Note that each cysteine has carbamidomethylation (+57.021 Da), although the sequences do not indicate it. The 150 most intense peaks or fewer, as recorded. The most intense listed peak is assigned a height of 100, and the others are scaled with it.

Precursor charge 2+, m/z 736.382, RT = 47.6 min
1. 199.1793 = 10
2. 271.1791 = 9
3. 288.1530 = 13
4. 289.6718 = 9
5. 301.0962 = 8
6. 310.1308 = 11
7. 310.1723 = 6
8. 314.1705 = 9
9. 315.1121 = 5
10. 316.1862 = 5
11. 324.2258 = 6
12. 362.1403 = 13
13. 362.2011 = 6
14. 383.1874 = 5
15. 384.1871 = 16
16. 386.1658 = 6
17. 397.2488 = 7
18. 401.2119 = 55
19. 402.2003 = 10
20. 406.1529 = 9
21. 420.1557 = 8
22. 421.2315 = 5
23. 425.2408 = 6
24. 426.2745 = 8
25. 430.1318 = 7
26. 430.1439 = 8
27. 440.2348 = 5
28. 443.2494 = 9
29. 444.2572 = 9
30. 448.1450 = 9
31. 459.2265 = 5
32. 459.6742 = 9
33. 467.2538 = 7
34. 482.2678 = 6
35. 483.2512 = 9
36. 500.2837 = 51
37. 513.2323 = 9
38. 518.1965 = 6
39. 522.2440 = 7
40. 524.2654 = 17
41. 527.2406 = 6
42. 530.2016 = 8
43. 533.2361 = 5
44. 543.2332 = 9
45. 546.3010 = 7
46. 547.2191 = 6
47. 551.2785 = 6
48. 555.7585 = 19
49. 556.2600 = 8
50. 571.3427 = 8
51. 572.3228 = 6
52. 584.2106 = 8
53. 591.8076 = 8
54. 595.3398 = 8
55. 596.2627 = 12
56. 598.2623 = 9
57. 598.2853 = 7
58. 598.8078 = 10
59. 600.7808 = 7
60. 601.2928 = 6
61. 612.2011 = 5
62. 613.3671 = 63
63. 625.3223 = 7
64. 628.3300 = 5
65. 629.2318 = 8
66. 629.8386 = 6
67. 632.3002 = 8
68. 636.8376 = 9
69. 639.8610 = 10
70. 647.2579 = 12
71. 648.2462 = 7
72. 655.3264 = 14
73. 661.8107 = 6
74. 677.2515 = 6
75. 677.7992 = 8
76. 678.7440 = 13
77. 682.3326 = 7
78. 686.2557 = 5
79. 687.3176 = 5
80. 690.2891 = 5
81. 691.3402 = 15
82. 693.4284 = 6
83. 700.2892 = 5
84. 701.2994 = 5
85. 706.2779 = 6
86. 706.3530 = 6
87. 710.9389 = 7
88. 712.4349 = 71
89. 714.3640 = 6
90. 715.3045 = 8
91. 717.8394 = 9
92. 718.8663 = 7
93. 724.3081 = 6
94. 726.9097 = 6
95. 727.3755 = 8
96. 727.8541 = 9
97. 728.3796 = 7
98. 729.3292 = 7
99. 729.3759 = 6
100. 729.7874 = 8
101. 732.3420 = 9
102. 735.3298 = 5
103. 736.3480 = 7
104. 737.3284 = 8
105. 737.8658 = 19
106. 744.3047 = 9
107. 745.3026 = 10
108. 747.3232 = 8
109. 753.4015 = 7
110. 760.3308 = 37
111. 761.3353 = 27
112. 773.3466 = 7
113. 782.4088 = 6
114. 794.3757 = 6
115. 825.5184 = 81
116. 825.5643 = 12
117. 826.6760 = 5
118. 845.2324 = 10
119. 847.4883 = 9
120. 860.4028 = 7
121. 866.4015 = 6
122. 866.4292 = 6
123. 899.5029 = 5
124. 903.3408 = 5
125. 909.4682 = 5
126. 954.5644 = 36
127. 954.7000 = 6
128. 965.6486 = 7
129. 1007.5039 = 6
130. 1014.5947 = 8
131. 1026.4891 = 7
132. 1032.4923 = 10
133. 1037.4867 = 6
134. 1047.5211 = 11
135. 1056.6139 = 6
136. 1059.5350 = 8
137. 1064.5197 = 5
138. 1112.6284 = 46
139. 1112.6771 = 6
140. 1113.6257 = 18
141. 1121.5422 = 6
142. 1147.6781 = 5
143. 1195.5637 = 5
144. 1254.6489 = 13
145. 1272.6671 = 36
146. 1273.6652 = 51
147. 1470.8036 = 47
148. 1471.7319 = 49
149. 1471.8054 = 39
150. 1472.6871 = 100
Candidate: AQCGTEIVIVPER (0.99)
Calculated monoisotopic mass: 1470.7501 Da; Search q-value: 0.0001; Source protein: Alpha-2-macroglobulin-like (LOC109108327, A0A8C1N7A8); Residues: 891-903; Observed mass: 1470.749 Da; Order taken from the database: A1-Q2, G4-T5, P11-R13
Peak annotations: 401.2119 [y_3], 500.2837 [y_4], 613.3671 [y_5], 712.4349 [y_6], 825.5184 [y_7], 954.5644 [y_8], 1112.6284 [y_10], 1272.6671 [y_11], 636.8376 [y_11 2+], 518.1965 [b_5], 760.3308 [b_7], 384.1871 [y_3-NH3], 482.2678 [y_4-H2O], 483.2512 [y_4-NH3], 1254.6489 [y_11-H2O], 628.3300 [y_11-NH3 2+], 629.2318 [b_6-H2O], 727.3755 [precursor-H2O 2+], 443.2494 [int(TEIV)], 761.3353 [b_7 M+1], 1113.6257 [y_10 M+1], 1273.6652 [y_11 M+1]

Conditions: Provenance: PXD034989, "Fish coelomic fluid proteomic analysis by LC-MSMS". Proteins were subjected to digestion with trypsin. Analysis was carried out on timsTOF Pro.